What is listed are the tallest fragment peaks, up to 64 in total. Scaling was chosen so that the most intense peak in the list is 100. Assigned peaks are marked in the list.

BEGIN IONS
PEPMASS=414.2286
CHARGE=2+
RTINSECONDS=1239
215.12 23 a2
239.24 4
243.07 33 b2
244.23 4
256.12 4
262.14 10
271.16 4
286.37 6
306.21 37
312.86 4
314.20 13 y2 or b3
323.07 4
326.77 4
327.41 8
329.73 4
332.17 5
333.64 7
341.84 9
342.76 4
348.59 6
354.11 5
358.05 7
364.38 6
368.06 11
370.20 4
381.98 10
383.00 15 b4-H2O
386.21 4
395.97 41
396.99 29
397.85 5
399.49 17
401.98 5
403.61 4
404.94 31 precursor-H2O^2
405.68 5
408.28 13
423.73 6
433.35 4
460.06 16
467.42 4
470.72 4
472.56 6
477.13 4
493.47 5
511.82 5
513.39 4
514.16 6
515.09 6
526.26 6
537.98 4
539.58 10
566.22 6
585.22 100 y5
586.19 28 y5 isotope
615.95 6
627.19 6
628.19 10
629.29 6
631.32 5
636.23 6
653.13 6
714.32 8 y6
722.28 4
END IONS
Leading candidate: LEASIER(+10), 90%
Chemical formula: C28[13C]6H60N6[15N]4O13
Calculated monoisotopic mass: 826.4424 Da
Error: +0.3 ppm
Share of listed intensity explained: 37%
Bond coverage: 2 of 6
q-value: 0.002
Protein's organism: Mus musculus
Residues the ladder does not order: A3-R7

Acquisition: The specimen is from Mus musculus. RNA pull-down to identify proteins binding the lncRNA Pax6os1 in the mouse insulinoma beta cell line MIN6. In vitro transcribed aptamer-tagged Pax6os1 or a control Slc16a1 3' UTR RNA was incubated with heavy or light SILAC-labelled MIN6 lysates respectively, and the eluates were mixed and analysed in two replicate sets. The sample: strain: MIN6; material: cell lysate; treatment: RNA pull-down; bait: Pax6os1 (heavy) mixed with Slc16a1 3' UTR control (light). Protease: trypsin. The mass spectrometer used was Orbitrap Fusion, with CID as the fragmentation method. MS2 resolution: low (0.5 m/z tolerance).